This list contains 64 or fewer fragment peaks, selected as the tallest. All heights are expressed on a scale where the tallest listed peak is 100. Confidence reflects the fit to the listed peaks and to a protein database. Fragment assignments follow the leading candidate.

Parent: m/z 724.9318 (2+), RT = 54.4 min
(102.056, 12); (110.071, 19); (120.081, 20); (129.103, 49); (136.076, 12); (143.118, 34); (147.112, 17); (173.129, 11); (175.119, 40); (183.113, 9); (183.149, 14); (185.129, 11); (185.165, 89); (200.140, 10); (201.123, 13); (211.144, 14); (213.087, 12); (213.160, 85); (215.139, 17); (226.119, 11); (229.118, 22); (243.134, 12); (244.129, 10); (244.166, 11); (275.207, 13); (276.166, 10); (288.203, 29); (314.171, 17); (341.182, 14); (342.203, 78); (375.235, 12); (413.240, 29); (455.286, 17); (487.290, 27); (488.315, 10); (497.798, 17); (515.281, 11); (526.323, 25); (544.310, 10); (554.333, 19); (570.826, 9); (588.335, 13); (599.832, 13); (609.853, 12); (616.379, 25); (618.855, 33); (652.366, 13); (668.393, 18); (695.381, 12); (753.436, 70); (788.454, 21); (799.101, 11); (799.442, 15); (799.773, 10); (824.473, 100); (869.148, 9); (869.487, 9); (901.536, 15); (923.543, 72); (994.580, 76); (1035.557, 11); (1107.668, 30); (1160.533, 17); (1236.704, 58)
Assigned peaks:
mz,ion
175.12,y1+
276.17,y2+
375.24,y3+
488.32,y4+
616.38,y5+
753.44,y6+
824.47,y7+
923.54,y8+
994.58,y9+
497.80,y9++
1107.67,y10+
554.33,y10++
1236.70,y11+
618.86,y11++
668.39,y12++
213.16,b2+
342.20,b3+
455.29,b4+
526.32,b5+
609.85,y11-H2O++
185.17,a2+
173.13,VT-CO internal
183.11,VT-H2O internal
185.13,LA internal
201.12,VT internal
215.14,EL-CO internal
229.12,VE internal
243.13,EL internal
314.17,ELA internal
413.24,VELA internal
102.06,imm(E)
110.07,imm(H)
Sequence: IVELAVAHQIVTR
Certainty: 99%
Mods: none | Calculated mass: 1447.8511 Da | Bond coverage: 12 of 12 | Protein match: von Willebrand factor type A domain protein (MXAN_0776, Q1DE81) | Species: Myxococcus xanthus | Neutral mass: 1447.849 Da | Residues the ladder does not order: none

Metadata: Taxonomy: Myxococcus xanthus DK 1622. Conditions of this sample: strain: DK1622 derivative. The proteins had been digested by trypsin. What were the spectra measured on? Q Exactive.